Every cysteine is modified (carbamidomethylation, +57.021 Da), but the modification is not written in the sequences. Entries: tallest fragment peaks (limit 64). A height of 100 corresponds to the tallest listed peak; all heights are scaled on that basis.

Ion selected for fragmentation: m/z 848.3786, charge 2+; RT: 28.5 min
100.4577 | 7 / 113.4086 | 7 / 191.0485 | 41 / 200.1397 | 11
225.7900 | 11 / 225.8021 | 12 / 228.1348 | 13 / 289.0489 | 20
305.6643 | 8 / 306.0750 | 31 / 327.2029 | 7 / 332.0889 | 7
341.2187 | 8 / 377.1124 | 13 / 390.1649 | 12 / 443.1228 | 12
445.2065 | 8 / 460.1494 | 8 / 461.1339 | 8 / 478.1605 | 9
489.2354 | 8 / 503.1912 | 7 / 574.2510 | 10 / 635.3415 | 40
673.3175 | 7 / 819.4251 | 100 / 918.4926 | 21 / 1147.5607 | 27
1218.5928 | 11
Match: [Carbamyl]-M[Oxidation]DATANDVPSPYEVK
Probability correct: 90%
Modifications: carbamylation on the N-terminus and oxidation on M1
Formula: C71H110N18O28S
Theoretical neutral mass: 1694.7458 Da
Protein: Protein disulfide-isomerase A3 (Pdia3, P27773)
Residues whose order the peaks leave open: N6-D7, P9-S10, P11-K15
Peak identities: b1 at 191.0485 | b2 at 306.0750 | b3 at 377.1124 | internal-PYE at 390.1649 | internal-PSPY at 445.2065 | b4-H2O at 460.1494 | b4 at 478.1605 | internal-PYEV at 489.2354 | internal-PSPYE at 574.2510 | y5 at 635.3415 | internal-PSPYEV at 673.3175 | y7 at 819.4251 | y8 at 918.4926 | y10 at 1147.5607 | y11 at 1218.5928

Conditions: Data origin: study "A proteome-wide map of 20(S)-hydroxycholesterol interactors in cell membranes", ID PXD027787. In terms of species, the sample is from Mus musculus. Experimental condition: strain: NIH3T3; material: cell lysate; extract: biotinylated 20(S)-hydroxycholesterol probe pulldown. Proteolysis: trypsin. The experiment used HCD for fragmentation.